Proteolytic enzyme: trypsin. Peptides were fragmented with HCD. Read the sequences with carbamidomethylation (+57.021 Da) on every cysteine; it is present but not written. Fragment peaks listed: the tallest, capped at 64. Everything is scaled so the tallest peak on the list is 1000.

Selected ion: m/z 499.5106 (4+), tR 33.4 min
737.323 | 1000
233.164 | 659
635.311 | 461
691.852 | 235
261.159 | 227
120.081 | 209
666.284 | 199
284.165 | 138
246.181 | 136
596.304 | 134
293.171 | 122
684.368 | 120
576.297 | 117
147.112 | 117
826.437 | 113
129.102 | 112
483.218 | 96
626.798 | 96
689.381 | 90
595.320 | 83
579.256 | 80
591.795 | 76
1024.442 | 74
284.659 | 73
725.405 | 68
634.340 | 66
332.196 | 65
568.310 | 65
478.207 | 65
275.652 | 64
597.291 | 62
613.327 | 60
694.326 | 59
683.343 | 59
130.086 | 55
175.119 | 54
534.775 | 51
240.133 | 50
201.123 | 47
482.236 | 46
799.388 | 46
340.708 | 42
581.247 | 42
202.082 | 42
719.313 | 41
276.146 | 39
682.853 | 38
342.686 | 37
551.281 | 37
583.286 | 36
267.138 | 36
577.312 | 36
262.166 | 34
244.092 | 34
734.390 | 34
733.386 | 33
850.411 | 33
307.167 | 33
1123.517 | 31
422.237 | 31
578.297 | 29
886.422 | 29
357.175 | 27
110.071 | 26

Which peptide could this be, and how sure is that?
1) QKNELLSNNQHLSNEVK (99%)

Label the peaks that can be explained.
110.071 immonium H; 120.081 b2-H2O^2; 129.102 y1-H2O; 130.086 y1-NH3; 147.112 y1; 240.133 b2-NH3; 246.181 y2; 307.167 b5^2; 357.175 int(NEL); 482.236 b4-H2O; 483.218 b4-NH3; 534.775 y9^2; 576.297 y5; 583.286 y10-NH3^2; 591.795 y10^2; 595.320 b5-H2O; 596.304 b5-NH3; 613.327 b5; 626.798 y11-NH3^2; 635.311 y11^2; 682.853 y12-H2O^2; 683.343 y12-NH3^2; 689.381 y6; 691.852 y12^2; 826.437 y7

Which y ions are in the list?
y1, y2, y5, y6, y7, y9, y10, y11 and y12.

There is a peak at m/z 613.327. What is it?
The ion at m/z 613.327 is b5, corresponding to the first 5 residues (QKNEL), charge 1+.

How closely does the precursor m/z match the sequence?
Error in ppm: -2.4 (calculated m/z 499.5118).